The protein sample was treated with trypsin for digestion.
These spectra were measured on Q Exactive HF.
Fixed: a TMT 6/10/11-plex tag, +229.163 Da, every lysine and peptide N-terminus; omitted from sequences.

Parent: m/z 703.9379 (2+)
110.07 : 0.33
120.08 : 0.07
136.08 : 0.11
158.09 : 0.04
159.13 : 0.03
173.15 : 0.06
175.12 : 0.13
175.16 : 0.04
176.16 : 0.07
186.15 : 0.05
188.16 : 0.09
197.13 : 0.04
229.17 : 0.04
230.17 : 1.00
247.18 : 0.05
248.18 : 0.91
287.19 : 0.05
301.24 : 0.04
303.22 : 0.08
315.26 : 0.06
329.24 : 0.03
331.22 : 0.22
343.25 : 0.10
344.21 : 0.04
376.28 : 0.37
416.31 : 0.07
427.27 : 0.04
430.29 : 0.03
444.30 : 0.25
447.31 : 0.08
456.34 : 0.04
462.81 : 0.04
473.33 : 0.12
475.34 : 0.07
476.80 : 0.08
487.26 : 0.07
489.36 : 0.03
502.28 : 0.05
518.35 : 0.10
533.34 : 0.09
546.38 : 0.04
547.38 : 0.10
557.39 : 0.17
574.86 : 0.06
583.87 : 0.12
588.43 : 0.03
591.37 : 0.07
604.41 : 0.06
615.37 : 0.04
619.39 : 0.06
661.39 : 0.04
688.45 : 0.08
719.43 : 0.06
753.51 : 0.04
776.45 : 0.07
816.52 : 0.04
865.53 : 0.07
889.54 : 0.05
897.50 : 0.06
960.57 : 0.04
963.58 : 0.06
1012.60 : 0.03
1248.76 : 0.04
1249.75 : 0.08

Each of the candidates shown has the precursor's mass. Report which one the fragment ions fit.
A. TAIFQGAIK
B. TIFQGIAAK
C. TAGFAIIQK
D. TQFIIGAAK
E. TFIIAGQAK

Answer B: TIFQGIAAK. Match counts for b and y ions: 3 for A, 13 for B, 2 for C, 8 for D and 6 for E.

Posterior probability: 0.99
Fragment annotation: 120.08 Imm-F; 230.17 intact tag; 303.22 a1; 331.22 b1; 376.28 y1; 416.31 a2; 430.29 y2-17; 444.30 b2; 447.31 y2; 518.35 y3; 591.37 b3; 688.45 y5; 719.43 b4; 776.45 b5; 816.52 y6; 889.54 b6; 960.57 b7; 963.58 y7